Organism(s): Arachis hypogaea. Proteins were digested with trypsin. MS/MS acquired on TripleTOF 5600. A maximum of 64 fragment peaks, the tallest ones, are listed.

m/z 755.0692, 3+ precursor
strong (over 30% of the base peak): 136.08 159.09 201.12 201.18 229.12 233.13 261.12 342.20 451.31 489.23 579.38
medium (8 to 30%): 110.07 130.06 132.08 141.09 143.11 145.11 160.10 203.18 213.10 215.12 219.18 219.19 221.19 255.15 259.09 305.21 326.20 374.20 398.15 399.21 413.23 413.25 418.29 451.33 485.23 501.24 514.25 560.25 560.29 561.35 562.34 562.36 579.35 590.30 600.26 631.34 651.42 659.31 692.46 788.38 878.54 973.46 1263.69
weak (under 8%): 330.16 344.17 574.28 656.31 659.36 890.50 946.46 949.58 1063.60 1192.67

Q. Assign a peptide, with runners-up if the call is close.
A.
* DILAPYLDVAENAWLQK(itraq8): very strong

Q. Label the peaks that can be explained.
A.
  136.08 immonium Y
  159.09 immonium W
  201.12 a(2)
  229.12 b(2)
  305.21 cleaved tag
  342.20 b(3)
  413.25 b(4)
  489.23 int PYLD
  579.38 y(2)
  692.46 y(3)
  878.54 y(4)
  949.58 y(5)
  1192.67 y(7)
  1263.69 y(8)

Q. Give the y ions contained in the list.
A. y2, y3, y4, y5, y7 and y8.

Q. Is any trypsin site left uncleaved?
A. None.